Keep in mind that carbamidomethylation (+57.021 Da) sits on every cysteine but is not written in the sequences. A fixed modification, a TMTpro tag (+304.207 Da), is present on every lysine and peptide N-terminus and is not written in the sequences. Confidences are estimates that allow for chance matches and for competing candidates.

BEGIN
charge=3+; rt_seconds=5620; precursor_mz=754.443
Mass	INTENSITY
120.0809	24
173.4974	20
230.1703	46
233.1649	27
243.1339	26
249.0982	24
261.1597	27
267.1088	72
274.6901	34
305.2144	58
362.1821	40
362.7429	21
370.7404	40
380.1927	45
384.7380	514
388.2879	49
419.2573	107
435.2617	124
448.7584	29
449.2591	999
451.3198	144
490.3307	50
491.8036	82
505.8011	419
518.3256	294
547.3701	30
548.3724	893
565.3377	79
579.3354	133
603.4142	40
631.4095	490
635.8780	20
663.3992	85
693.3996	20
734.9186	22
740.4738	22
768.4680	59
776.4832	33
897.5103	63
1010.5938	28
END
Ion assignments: 449.2591 is b5^2; 548.3724 is y2; 384.7380 is b4^2; 631.4095 is b3; 505.8011 is b6^2; 518.3256 is b2; 451.3198 is y1; 579.3354 is b7^2; 419.2573 is b1; 663.3992 is y3; 267.1088 is int(HE); 897.5103 is b5; 768.4680 is b4; 305.2144 is cleaved tag; 490.3307 is a2; 380.1927 is int(IHE); 603.4142 is a3; 362.1821 is int(IHE-H2O); 274.6901 is y2^2; 776.4832 is y4; 1010.5938 is b6; 233.1649 is int(LF-CO); 261.1597 is int(LF); 243.1339 is int(EL); 249.0982 is int(HE-H2O); 120.0809 is imm. F; 740.4738 is a4; 635.8780 is b8^2
Candidate: NVIHELFLNTLDPK (confident)
PTMs: only the fixed ones; Protein's organism: Rattus norvegicus

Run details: The material is from Rattus norvegicus. Sample conditions: material: whole brain. Protein cleavage by trypsin. Spectra were recorded on Orbitrap Fusion using HCD fragmentation.